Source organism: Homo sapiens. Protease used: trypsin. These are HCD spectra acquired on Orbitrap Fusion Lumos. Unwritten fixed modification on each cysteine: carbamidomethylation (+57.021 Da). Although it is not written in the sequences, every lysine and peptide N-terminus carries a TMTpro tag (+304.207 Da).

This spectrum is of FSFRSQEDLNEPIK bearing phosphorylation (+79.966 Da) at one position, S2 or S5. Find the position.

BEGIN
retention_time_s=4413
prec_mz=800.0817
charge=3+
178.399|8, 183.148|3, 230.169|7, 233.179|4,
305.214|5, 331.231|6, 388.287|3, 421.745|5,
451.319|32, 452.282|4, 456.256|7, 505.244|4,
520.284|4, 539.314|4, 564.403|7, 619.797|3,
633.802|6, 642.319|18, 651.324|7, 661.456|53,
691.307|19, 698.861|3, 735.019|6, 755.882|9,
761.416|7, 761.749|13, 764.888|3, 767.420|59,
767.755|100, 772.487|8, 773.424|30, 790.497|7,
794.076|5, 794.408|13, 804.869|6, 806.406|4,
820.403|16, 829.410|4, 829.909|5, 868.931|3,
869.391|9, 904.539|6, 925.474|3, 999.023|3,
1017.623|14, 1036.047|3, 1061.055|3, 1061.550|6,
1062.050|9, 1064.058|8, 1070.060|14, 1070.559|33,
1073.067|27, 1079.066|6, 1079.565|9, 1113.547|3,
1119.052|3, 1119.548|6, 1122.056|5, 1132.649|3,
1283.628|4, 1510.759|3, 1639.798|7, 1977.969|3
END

For b4^2+ at 421.745 and b2 at 539.314, S5 gives a match and placement on S2 gives none. The modified site is S5, giving FSFRS[Phospho]QEDLNEPIK.

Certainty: firm
What each peak is:
- precursor-H3PO4^3+ isotope, 767.76
- precursor-H3PO4^3+, 767.42
- y3, 661.46
- y1, 451.32
- b8^2+, 691.31
- b8-H3PO4^2+, 642.32
- b11-H3PO4^2+, 820.40
- y6, 1017.62
- precursor-NH3^3+, 794.41
- b11^2+, 869.39
- b10-H3PO4^2+, 755.88
- y4-H2O, 772.49
- b5-H3PO4^2+, 456.26
- b11-H3PO4, 1639.80
- y4, 790.50
- y2, 564.40
- y5, 904.54
- b10^2+, 804.87
- y3^2+, 331.23
- tag ion, 305.21
- precursor-H2O^3+, 794.08
- b4^2+, 421.75
- b1, 452.28
- b6-H3PO4^2+, 520.28
- b8-H3PO4, 1283.63
- b2, 539.31
- b5^2+, 505.24
- b13-H3PO4^2+, 925.47
- b12-H3PO4^2+, 868.93
- y7, 1132.65
- b9-H3PO4^2+, 698.86
- b10-H3PO4, 1510.76